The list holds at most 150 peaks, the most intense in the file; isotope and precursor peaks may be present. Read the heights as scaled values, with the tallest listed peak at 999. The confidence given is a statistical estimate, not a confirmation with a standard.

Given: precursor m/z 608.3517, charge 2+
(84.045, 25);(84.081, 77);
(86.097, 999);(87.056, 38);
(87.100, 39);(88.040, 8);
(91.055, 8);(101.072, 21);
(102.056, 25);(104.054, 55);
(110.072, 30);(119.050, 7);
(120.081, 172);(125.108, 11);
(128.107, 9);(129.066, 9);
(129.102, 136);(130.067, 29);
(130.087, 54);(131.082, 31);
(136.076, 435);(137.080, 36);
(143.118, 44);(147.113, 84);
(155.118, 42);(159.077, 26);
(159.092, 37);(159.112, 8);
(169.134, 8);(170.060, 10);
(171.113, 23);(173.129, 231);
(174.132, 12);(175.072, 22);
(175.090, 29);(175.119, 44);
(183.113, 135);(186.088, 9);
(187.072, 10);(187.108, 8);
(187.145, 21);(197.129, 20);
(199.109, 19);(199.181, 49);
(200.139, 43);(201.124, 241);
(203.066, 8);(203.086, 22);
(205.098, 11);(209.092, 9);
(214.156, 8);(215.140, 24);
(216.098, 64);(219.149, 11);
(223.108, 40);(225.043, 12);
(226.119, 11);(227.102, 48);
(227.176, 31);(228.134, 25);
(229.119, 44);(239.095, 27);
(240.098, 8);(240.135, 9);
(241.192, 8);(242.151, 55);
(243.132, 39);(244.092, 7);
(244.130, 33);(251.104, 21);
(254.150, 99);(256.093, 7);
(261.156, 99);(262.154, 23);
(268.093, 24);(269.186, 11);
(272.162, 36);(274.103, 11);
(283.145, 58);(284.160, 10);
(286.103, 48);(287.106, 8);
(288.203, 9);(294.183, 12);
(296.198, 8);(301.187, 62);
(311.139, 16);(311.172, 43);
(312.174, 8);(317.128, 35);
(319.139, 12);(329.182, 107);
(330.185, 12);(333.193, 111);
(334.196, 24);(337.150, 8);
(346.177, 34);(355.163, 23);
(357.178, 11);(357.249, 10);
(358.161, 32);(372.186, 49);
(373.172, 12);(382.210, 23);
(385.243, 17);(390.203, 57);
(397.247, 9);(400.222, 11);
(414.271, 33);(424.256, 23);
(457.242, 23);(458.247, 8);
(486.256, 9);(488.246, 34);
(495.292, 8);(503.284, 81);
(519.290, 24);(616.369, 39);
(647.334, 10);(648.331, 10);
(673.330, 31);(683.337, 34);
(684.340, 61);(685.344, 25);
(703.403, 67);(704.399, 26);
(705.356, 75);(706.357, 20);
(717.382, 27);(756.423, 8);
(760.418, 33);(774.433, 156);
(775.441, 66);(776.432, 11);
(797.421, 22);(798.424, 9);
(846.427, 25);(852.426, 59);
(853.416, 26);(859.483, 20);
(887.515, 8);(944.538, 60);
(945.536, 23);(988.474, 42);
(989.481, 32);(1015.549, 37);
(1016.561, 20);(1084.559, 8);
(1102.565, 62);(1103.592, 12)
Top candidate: LSAGIASILENK (99%)
Modifications: none; Formula: C53H94N14O18; Precursor mass error: +1.5 ppm; Backbone bonds with an ion: 10 of 11; Precursor neutral mass: 1214.689 Da
Peak assignments: 84.045 E-18 immonium; 84.081 K-17 immonium; 86.097 L/I immonium; 87.056 N immonium; 87.100 L/I immonium M+1; 101.072 int. AG-28; 102.056 E immonium; 129.066 int. AG; 129.102 y1-18; 130.087 y1-17; 131.082 int. SA-28; 143.118 int. GI-28; 147.113 y1; 159.077 int. SA; 171.113 int. GI; 173.129 a2; 174.132 a2 M+1; 183.113 b2-18; 199.181 int. IL-28; 201.124 b2; 215.140 int. LE-28; 216.098 int. SAG; 227.176 int. IL; 242.151 int. AGI; 243.132 int. LE; 244.092 int. EN; 244.130 y2-17; 254.150 b3-18; 261.156 y2; 272.162 b3; 301.187 a4; 311.172 b4-18; 312.174 b4-18 M+1; 329.182 b4; 330.185 b4 M+1; 357.178 int. LEN; 372.186 y3-18; 373.172 y3-17; 385.243 int. IASI; 390.203 y3; 424.256 b5-18; 486.256 y4-17; 495.292 b6-18; 503.284 y4; 616.369 y5; 703.403 y6; 704.399 y6 M+1; 756.423 y7-18; 774.433 y7; 775.441 y7 M+1; 887.515 y8; 944.538 y9; 945.536 y9 M+1

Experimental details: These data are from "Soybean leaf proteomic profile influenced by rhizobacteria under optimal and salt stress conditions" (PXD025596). The sample material stems from Glycine max. Sample details: material: leaf; setting: growth chamber, vermiculite; time: 28 days after planting. The protease here was trypsin. The mass spectrometer used for acquisition was Q Exactive HF.